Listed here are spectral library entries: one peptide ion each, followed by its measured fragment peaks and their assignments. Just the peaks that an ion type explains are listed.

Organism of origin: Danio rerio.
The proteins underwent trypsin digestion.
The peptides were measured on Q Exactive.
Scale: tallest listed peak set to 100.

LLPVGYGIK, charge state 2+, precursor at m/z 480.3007
moz = 70.066 | intensity = 35 | label = imm P
moz = 72.081 | intensity = 8 | label = imm V
moz = 84.081 | intensity = 5 | label = imm K-NH3
moz = 86.097 | intensity = 100 | label = imm L/I
moz = 129.102 | intensity = 10 | label = y1-H2O+
moz = 130.086 | intensity = 6 | label = y1-NH3+
moz = 136.075 | intensity = 7 | label = imm Y
moz = 147.112 | intensity = 13 | label = y1+
moz = 169.133 | intensity = 24 | label = int PV-CO
moz = 197.128 | intensity = 10 | label = int PV
moz = 199.180 | intensity = 44 | label = a2+
moz = 227.175 | intensity = 10 | label = b2+
moz = 254.149 | intensity = 5 | label = int PVG
moz = 278.112 | intensity = 5 | label = int GYG
moz = 317.217 | intensity = 5 | label = y3+
moz = 367.215 | intensity = 33 | label = y7++
moz = 474.234 | intensity = 5 | label = int PVGYG
moz = 537.302 | intensity = 28 | label = y5+
moz = 587.314 | intensity = 4 | label = int PVGYGI
moz = 636.370 | intensity = 18 | label = y6+
moz = 733.422 | intensity = 29 | label = y7+
Certainty: 0.99